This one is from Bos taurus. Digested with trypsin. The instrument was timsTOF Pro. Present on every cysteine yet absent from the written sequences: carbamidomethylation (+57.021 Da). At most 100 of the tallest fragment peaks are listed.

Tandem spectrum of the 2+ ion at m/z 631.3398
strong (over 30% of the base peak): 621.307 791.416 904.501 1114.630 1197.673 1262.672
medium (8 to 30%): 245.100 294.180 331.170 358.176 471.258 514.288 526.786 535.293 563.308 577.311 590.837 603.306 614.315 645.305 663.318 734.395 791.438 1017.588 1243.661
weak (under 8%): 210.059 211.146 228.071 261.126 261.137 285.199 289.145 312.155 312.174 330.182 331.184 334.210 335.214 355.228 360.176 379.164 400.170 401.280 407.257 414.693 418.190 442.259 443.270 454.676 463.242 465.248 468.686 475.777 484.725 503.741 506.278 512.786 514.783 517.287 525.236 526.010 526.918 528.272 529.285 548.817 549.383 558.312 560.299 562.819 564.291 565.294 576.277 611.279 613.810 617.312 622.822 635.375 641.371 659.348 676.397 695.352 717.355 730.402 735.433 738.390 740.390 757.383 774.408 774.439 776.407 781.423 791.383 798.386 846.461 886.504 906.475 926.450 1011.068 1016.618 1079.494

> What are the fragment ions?
  791.416 y7
  904.501 y8
  1017.588 y9
  1114.630 y10
  358.176 b3
  471.258 b4
  548.817 y10-H2O++
  294.180 b3-CH4SO
  330.182 a3
  622.822 p-NH3++

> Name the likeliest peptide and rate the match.
M[Oxidation]PILTSLDLSR
Confidence in the match: 95%